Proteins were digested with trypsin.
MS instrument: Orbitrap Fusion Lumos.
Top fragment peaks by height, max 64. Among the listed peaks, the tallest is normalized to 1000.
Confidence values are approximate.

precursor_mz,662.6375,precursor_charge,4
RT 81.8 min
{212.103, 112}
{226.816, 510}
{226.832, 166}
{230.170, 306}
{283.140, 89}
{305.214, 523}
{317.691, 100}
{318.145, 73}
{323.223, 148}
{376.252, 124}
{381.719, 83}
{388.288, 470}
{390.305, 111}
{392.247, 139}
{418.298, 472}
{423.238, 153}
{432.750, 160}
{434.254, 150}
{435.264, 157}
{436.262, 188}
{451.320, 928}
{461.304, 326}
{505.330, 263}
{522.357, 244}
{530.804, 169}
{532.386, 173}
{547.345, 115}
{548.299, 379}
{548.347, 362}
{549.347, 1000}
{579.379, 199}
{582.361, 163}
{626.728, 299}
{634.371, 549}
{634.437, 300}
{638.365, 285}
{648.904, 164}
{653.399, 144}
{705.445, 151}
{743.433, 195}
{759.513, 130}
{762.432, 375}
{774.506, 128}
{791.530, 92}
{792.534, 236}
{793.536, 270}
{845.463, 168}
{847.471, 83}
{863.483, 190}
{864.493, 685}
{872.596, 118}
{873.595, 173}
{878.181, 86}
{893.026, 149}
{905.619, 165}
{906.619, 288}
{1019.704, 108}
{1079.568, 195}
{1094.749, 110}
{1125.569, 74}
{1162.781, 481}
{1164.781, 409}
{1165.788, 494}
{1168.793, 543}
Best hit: [TMTpro]-SIEQTFS[Formyl]IIK[TMTpro]PNAMK[TMTpro] (fairly confident)
Modifications: a TMTpro tag on the N-terminus, formylation on S7, a TMTpro tag on K10 and a TMTpro tag on K15
Theoretical neutral mass: 2646.5236 Da
Mass error: -1.0 ppm
Bond coverage: 12 of 14
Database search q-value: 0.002
Matched peaks:
y1+ 451.320
y2+ 582.361
y3+ 653.399
y5+ 864.493
y5++ 432.750
y6++ 648.904
y7++ 705.445
y10++ 893.026
b1+ 392.247
b2+ 505.330
b3+ 634.371
b4+ 762.432
b5+ 863.483
b7+ 1125.569
y5-NH3+ 847.471
b5-H2O+ 845.463
PNA internal 283.140
S[Formyl]IIK[TMTpro] internal 774.506
tag ion 305.214